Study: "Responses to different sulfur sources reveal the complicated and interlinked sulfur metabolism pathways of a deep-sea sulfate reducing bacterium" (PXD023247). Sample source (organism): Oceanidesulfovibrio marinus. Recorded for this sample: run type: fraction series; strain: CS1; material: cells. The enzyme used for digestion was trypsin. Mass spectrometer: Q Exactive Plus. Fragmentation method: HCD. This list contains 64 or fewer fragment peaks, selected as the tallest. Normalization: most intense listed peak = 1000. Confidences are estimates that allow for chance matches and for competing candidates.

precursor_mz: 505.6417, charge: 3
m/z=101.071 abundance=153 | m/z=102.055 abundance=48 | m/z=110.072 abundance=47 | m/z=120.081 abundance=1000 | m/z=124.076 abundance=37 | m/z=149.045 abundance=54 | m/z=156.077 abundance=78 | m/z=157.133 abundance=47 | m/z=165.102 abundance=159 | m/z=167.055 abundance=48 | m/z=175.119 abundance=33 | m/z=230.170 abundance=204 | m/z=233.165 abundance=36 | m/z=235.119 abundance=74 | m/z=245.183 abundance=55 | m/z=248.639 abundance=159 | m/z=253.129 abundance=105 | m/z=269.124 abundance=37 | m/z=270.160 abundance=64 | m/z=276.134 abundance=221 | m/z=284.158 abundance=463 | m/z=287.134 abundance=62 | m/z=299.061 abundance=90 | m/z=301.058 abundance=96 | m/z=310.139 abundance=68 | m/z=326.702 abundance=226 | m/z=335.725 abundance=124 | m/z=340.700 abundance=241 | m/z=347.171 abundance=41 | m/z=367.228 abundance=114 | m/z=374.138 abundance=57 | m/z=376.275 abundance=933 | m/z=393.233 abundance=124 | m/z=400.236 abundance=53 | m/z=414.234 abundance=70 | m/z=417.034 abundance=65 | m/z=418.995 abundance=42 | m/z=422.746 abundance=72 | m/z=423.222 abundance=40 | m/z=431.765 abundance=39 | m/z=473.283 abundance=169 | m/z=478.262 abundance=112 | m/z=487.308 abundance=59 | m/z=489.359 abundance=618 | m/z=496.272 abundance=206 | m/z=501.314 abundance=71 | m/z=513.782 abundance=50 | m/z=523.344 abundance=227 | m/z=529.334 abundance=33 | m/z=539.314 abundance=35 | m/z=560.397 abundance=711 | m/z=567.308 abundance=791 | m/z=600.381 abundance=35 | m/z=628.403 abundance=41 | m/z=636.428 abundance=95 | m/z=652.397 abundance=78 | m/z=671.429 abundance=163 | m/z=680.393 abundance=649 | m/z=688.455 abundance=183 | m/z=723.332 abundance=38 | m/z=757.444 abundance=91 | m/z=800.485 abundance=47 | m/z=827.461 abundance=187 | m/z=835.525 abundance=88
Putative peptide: (+229.16)-HEAIFQALK(+229.16)
Match confidence: 0.99
Chemical formula: C65[13C]8H117N15[15N]2O17
Calculated mass: 1513.9022 Da
Error: +0.7 ppm
Share of listed intensity explained: 73%
Measured neutral mass: 1513.903 Da
Order taken from the database: none
Fragment assignments:
376.275	y1
489.359	y2
245.183	y2 2+
560.397	y3
688.455	y4
835.525	y5
367.228	b1
496.272	b2
248.639	b2 2+
567.308	b3
284.158	b3 2+
680.393	b4
340.700	b4 2+
827.461	b5
414.234	b5 2+
478.262	b6 2+
513.782	b7 2+
671.429	y4-NH3
539.314	a3
652.397	a4
276.134	internal FQ
347.171	internal FQA
101.071	imm Q
102.055	imm E
110.072	imm H
120.081	imm F
230.170	tag ion